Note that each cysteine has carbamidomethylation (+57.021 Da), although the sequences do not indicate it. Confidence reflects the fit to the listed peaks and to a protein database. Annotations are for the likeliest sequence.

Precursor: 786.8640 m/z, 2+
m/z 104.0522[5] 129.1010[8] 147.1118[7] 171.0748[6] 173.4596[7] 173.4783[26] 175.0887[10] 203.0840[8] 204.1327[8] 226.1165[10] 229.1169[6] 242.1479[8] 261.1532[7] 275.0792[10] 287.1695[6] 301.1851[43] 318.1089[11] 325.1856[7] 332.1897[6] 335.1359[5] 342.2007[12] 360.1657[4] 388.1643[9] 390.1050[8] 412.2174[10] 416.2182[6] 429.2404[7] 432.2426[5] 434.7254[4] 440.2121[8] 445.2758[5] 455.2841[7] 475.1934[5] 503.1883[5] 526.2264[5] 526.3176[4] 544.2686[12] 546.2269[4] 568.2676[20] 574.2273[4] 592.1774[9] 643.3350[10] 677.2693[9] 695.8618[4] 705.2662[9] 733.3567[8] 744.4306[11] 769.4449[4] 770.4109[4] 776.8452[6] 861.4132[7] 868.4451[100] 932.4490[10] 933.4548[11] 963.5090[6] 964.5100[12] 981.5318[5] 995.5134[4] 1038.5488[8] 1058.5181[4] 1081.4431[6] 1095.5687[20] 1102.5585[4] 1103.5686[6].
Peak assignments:
104.0522,immonium M
129.1010,y1-H2O
147.1118,y1
175.0887,a2
203.0840,b2
204.1327,y2
226.1165,internal PQ
275.0792,internal CGG
301.1851,y3
318.1089,b3
325.1856,internal PQV
388.1643,internal CGGL
390.1050,internal DCGG
412.2174,y4-NH3
429.2404,y4
434.7254,y8(2+)
440.2121,internal PQVD
544.2686,y5
568.2676,internal PQVDQ
592.1774,b6
643.3350,y6
677.2693,a7
705.2662,b7
868.4451,y8
963.5090,y9-H2O
964.5100,y9-NH3
981.5318,y9
1038.5488,y10
1095.5687,y11
Assignment: MADCGGLPQVDQPGK (99%)
Modified residues: only the fixed ones
Formula: C64H105N19O23S2
Precursor mass error: +4.0 ppm
Intensity explained: 63%
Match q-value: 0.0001
Measured neutral mass: 1571.713 Da
Residues whose order the peaks leave open: M1-A2, P8-Q9

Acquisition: The sample analysed here came from Labeo rohita. Sample conditions: material: intestine tissue; treatment: vehicle (PBS injection); time: 48 hours post infection. The protease here was trypsin. Mass spectrometer: Orbitrap Fusion. Fragmentation method: HCD.